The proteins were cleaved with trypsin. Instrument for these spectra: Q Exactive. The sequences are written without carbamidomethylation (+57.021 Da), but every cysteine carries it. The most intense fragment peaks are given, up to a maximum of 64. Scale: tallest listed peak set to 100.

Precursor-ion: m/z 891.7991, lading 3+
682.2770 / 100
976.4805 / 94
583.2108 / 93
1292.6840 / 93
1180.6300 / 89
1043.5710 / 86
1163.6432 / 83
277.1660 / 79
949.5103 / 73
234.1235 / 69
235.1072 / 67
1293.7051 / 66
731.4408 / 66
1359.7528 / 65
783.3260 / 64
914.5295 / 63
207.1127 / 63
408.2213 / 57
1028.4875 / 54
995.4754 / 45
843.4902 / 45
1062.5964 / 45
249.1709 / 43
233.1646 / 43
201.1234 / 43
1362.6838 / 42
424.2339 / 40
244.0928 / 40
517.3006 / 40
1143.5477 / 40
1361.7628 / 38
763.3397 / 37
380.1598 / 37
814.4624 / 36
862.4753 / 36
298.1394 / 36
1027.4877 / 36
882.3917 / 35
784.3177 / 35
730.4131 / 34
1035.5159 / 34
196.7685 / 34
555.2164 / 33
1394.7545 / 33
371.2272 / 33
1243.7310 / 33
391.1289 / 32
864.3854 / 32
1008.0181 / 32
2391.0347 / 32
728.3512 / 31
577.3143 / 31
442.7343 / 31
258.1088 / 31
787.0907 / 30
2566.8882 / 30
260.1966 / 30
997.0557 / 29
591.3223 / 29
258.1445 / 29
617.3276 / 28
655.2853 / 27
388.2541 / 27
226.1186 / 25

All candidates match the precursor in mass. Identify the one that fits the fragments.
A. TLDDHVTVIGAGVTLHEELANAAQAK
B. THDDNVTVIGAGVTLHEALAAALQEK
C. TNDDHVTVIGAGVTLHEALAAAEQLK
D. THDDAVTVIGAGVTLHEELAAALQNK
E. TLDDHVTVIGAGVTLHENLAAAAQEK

Pick C, TNDDHVTVIGAGVTLHEALAAAEQLK. In terms of matched b and y ions, the counts are 1 for A, 14 for B, 16 for C, 0 for D and 2 for E.

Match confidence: secure
Fragment matches: 260.1966 (y2) | 388.2541 (y3) | 517.3006 (y4) | 730.4131 (y7) | 843.4902 (y8) | 914.5295 (y9) | 1043.5710 (y10) | 1180.6300 (y11) | 1293.7051 (y12) | 1394.7545 (y13) | 583.2108 (b5) | 682.2770 (b6) | 783.3260 (b7) | 882.3917 (b8) | 995.4754 (b9) | 1008.0181 (b20^2) | 371.2272 (y3-NH3) | 864.3854 (b8-H2O) | 555.2164 (a5) | 258.1445 (internal-GVT)